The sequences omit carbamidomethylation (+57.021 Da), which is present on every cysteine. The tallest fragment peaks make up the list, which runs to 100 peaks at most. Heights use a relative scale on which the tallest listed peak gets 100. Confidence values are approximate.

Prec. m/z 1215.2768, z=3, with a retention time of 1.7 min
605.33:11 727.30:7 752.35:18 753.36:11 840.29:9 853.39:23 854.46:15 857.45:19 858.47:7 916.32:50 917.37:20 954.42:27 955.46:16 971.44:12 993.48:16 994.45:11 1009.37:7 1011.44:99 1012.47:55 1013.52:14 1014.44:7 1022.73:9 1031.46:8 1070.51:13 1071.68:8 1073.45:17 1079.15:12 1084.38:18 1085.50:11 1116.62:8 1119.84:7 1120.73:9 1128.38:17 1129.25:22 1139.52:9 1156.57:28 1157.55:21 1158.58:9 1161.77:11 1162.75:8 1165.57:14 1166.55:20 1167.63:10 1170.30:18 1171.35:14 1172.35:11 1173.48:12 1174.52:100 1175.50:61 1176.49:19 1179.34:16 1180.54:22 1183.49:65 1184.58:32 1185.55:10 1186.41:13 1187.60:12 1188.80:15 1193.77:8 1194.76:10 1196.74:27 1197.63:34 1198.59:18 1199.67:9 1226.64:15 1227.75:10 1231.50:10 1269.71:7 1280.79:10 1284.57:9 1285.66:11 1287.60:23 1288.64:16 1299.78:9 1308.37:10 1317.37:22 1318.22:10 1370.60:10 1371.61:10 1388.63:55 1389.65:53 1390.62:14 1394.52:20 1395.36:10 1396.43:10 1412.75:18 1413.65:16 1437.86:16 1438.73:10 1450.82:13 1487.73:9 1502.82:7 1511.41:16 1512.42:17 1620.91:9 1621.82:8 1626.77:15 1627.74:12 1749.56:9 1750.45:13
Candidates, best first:
* ITTDNAQINLVTQDVTSNDLVTLYGTTFNSSGLK (very high)
PTMs: none | Formula: C157H255N41O58 | Monoisotopic mass: 3642.8265 Da | Mass error: -4.9 ppm | Matched intensity: 58% | Neutral mass: 3642.809 Da | Stretches of unproven order: I1-Q7, D14-V15, T16-D19, N29-S30, S31-L33
Assignments:
y6	605.33
b7-NH3	727.30
y7	752.35
y7 isotope	753.36
y8	853.39
y8 isotope	854.46
b8	857.45
y9	954.42
y9 isotope	955.46
b9	971.44
y10-H2O	993.48
y19++	1009.37
y10	1011.44
y10 isotope	1012.47
b19++	1022.73
b20++	1079.15
y21++	1116.62
b11-H2O	1165.57
b11-NH3	1166.55
b11-NH3 isotope	1167.63
y11	1174.52
y11 isotope	1175.50
b22++	1179.34
y22++	1180.54
b11	1183.49
b11 isotope	1184.58
y12-H2O	1269.71
y24++	1280.79
b12	1284.57
y12	1287.60
y12 isotope	1288.64
b24++	1317.37
y13-H2O	1370.60
y13-NH3	1371.61
y13	1388.63
y13 isotope	1389.65
b26++	1396.43
b13	1412.75
b13 isotope	1413.65
b27-H2O++	1437.86
y27++	1450.82
y14	1487.73
b30++	1620.91
b15	1626.77
b15 isotope	1627.74
b33++	1749.56

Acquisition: Protein cleavage by trypsin. Analysis was carried out on LTQ Orbitrap Velos. Fragments were measured at unit resolution, so match them within 0.5 m/z.